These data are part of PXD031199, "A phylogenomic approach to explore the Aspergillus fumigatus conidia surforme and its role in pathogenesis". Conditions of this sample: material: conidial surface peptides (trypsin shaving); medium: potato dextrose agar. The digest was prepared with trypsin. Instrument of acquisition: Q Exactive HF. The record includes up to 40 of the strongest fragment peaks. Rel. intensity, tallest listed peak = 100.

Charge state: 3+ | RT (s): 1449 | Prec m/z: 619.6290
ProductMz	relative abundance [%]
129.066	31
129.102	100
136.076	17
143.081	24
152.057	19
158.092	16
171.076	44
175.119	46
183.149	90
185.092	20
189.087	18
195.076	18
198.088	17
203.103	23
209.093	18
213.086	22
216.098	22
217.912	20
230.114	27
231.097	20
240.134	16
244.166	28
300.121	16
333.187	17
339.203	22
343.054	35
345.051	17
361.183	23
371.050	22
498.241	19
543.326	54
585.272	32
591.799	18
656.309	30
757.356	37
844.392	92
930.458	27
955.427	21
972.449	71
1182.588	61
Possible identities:
1. GASTETQPIQSTASHGER [high]
Modified residues: none | Molecular formula: C74H121N25O31 | Precursor mass error: -0.5 ppm | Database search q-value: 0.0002
Identified fragments: 129.066 = b_2; 158.092 = y_1-NH3; 171.076 = int ST-H2O; 175.119 = y_1; 189.087 = int ST; 198.088 = b_3-H2O; 203.103 = int TE-CO; 213.086 = int TE-H2O; 216.098 = b_3; 230.114 = int TQ; 231.097 = int TE; 339.203 = int QPI; 361.183 = y_3; 498.241 = y_4; 585.272 = y_5; 591.799 = y_11²⁺; 656.309 = y_6; 757.356 = y_7; 844.392 = y_8; 955.427 = y_9-NH3; 972.449 = y_9; 1182.588 = y_11